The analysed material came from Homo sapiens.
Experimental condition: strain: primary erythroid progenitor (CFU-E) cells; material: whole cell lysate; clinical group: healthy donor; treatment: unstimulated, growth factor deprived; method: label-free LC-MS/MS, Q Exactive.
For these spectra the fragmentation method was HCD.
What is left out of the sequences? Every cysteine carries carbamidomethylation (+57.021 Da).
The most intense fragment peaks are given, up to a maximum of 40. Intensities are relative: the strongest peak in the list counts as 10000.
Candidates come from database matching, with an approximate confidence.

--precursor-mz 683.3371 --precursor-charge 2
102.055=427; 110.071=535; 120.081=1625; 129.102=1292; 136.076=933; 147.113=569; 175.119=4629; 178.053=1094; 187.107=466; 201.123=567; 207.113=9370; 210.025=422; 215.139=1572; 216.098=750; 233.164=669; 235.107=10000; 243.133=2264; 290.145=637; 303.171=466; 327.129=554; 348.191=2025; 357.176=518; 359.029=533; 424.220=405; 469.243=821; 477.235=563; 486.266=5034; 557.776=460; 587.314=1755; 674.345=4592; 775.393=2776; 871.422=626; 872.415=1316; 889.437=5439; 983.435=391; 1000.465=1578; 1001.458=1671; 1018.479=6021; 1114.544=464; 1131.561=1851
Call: SFIENTSTPVDR
Assignment confidence: 99%
Mods: none | Molecular formula: C58H92N16O22 | Theoretical neutral mass: 1364.6572 Da | Explained intensity: 89% | Bonds covered: 9 of 11 | Source protein: TBC1 domain family member 23 (TBC1D23, Q9NUY8) | Organism: Homo sapiens
Peaks accounted for:
175.119,y1
290.145,y2
486.266,y4
587.314,y5
674.345,y6
775.393,y7
889.437,y8
1018.479,y9
1131.561,y10
235.107,b2
348.191,b3
477.235,b4
469.243,y4-NH3
871.422,y8-H2O
872.415,y8-NH3
1000.465,y9-H2O
1001.458,y9-NH3
1114.544,y10-NH3
557.776,y10-NH3 2+
207.113,a2
215.139,int(IE-CO)
216.098,int(NT)
243.133,int(IE)
357.176,int(IEN)
102.055,imm. E
120.081,imm. F